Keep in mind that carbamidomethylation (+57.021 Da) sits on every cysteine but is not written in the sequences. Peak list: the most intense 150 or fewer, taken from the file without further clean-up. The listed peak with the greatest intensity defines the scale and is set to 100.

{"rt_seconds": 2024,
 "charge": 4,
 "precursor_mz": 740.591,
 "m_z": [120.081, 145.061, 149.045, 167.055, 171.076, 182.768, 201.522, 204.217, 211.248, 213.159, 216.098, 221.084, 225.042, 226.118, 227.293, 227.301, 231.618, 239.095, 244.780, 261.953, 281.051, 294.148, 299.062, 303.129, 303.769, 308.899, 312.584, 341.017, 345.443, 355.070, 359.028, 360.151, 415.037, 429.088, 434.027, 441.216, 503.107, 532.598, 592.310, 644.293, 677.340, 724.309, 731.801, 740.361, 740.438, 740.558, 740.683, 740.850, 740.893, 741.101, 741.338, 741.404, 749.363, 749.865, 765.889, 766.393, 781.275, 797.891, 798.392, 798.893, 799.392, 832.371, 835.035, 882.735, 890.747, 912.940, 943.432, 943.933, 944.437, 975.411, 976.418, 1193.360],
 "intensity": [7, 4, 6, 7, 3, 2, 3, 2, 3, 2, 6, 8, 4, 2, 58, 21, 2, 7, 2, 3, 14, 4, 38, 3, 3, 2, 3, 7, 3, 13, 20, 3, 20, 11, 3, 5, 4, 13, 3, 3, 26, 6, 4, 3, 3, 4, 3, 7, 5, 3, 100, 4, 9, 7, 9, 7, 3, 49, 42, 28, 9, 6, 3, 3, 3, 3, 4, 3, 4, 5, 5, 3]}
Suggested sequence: SGASGPENFQVGSM[Oxidation]PPAQQQITSGQM[Oxidation]HR (high)
Theoretical neutral mass: 2958.3349 Da
Explained intensity: 31%
Bonds covered: 10 of 27
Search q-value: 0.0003
Species: Homo sapiens
Precursor neutral mass: 2958.335 Da
Order taken from the database: S1-G2, P6-Q10, G12-M14, P16-I21, T22-S23, G24-R28
Peak labels: 120.08 imm. F, 145.06 b2, 216.10 b3, 303.13 b4, 360.15 b5, 644.29 y5, 749.36 y13++, 749.87 y13++ isotope, 765.89 y14-CH4SO++, 766.39 y14-CH4SO++ isotope, 797.89 y14++, 798.39 y14++ isotope, 798.89 y14++ 2nd isotope, 799.39 y14++ 3rd isotope, 832.37 y7, 943.43 y17++, 943.93 y17++ isotope, 944.44 y17++ 2nd isotope, 975.41 b10, 976.42 b10 isotope

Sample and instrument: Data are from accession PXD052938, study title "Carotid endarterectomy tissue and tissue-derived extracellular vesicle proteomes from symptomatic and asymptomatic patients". Source organism: Homo sapiens. Cleaved with trypsin. Fragment spectra were generated by HCD and measured on Orbitrap Exploris 480.